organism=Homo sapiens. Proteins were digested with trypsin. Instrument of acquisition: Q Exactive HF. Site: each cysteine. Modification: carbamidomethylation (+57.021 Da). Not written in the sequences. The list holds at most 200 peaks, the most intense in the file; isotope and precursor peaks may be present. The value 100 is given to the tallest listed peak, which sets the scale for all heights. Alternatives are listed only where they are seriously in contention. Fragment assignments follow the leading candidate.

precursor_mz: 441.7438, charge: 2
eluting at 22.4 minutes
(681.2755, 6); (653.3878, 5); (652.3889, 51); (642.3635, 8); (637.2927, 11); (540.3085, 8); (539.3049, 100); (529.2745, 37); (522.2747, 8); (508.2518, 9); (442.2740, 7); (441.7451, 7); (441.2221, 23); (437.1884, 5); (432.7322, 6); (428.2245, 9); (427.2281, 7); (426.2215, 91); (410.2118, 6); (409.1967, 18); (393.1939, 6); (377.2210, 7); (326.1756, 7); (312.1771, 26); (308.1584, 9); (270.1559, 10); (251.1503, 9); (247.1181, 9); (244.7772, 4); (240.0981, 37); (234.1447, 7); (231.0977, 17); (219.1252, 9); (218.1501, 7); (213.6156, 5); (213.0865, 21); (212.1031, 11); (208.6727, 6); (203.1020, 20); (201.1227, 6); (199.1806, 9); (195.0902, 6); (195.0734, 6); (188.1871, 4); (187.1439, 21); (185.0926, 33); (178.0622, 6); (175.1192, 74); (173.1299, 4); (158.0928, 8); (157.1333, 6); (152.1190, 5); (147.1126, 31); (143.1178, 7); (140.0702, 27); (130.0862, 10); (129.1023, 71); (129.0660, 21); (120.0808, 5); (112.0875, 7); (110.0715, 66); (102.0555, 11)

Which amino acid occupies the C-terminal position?
Arginine, symbol R.

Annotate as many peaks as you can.
175.12 y1 | 312.18 y2 | 426.22 y3 | 539.30 y4 | 270.16 y4++ | 652.39 y5 | 377.22 y6++ | 231.10 b2 | 158.09 y1-NH3 | 409.20 y3-NH3 | 522.27 y4-NH3 | 213.09 b2-H2O | 102.06 a1 | 203.10 a2 | 441.75 precursor++ | 110.07 H immonium | 112.09 R-NH3 immonium | 427.23 y3 13C | 540.31 y4 13C | 653.39 y5 13C

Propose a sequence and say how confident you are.
1. ETIINHR	0.99

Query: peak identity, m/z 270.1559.
The ion y4++ gives the peak at m/z 270.1559; it corresponds to the last 4 residues (INHR), charge 2+.